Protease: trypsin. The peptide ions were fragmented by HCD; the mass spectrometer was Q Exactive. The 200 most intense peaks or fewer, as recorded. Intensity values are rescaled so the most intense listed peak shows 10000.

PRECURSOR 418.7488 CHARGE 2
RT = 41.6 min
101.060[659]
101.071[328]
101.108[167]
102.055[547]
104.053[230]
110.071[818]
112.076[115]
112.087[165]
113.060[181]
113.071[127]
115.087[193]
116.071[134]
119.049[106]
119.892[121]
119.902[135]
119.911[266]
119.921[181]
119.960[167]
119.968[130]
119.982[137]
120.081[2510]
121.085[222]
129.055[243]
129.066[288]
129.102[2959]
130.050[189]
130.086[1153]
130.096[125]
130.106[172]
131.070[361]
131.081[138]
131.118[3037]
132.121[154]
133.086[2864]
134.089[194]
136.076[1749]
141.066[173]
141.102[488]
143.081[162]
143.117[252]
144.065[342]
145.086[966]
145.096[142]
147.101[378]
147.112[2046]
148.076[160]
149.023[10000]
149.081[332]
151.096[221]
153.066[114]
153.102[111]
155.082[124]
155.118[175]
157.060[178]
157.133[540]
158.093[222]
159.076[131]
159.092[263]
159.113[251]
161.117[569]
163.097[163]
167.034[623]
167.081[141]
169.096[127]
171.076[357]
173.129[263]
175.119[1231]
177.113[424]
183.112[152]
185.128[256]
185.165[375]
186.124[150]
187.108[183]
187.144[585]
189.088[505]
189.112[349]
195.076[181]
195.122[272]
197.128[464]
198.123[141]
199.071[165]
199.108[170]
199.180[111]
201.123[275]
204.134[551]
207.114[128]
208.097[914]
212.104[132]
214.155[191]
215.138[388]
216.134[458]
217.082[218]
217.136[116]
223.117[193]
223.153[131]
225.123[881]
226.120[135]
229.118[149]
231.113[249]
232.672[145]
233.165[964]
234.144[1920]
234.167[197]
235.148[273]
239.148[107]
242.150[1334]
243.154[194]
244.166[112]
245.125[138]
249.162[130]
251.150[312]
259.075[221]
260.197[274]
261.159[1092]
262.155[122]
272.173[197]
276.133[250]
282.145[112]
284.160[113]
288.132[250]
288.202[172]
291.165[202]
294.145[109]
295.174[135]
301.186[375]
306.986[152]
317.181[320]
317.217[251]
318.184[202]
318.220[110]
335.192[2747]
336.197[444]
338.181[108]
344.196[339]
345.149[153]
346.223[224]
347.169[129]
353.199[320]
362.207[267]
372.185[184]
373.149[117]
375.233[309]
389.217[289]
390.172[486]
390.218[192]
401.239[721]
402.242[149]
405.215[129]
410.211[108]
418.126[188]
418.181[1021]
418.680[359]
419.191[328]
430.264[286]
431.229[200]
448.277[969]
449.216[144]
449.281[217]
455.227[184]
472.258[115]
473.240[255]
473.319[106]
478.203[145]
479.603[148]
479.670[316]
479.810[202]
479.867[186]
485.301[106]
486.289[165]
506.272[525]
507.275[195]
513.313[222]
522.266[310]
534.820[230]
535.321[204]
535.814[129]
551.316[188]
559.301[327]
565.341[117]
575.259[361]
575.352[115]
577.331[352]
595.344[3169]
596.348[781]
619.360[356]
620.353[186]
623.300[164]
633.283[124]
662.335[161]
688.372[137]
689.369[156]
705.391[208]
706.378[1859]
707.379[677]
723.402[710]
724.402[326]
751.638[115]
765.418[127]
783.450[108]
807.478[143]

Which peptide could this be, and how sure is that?
#1 LQFLTSK 0.99

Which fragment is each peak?
- y5, 595.344
- y1-H2O, 129.102
- y3, 335.192
- immonium F, 120.081
- y1, 147.112
- y2, 234.144
- y6-NH3, 706.378
- b2, 242.150
- y1-NH3, 130.086
- y4, 448.277
- b2-NH3, 225.123
- y5 13C, 596.348
- y6, 723.402
- y6-NH3 13C, 707.379
- y2-H2O, 216.134
- y3 13C, 336.197
- y5-H2O, 577.331
- immonium Q, 101.071
- y6 13C, 724.402
- y3-H2O, 317.181
- y6-H2O++, 353.199
- b3, 389.217
- y4-H2O, 430.264
- y2 13C, 235.148
- y6++, 362.207
- immonium F 13C, 121.085
- y4 13C, 449.281
- y6-H2O, 705.391
- b2 13C, 243.154
- a2, 214.155
- immonium K, 101.108
- y2-H2O 13C, 217.136

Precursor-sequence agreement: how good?
Computed m/z 418.7475, giving +3.2 ppm error.

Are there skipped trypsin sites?
Missed cleavages: none.